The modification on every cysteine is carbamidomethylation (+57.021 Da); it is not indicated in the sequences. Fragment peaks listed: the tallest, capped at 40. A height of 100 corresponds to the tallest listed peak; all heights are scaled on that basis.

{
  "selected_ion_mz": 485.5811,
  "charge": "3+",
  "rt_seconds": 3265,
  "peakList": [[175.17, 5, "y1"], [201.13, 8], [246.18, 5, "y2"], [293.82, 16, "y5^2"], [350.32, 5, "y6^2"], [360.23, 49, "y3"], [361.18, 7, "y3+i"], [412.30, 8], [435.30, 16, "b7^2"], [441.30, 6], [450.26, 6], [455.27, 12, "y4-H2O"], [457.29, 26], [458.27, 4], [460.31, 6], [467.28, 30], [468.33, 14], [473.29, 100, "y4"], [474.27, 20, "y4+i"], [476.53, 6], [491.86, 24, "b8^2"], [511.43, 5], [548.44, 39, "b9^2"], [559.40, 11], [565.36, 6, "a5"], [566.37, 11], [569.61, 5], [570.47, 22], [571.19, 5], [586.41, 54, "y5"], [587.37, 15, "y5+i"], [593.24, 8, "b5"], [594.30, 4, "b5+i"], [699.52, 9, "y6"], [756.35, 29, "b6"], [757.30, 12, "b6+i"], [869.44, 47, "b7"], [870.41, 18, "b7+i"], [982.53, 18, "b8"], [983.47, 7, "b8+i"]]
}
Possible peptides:
- YDGQEYLLLNAR, 0.99
Elemental formula: C65H99N17O21
Theoretical neutral mass: 1453.7201 Da
Precursor mass error: +0.9 ppm
Matched intensity: 75%
Bond coverage: 7 of 11
From protein: Co-chaperonin GroES (groES, U1GDL8)
Protein positions: 79-90
Taxon: Cutibacterium granulosum
Residues whose order the peaks leave open: Y1-E5

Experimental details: Species sampled: Cutibacterium granulosum DSM 20700. Proteolysis: trypsin. Instrument: Orbitrap Fusion Lumos (fragmentation by CID). Fragment masses are of low resolution, good to about 0.5 m/z.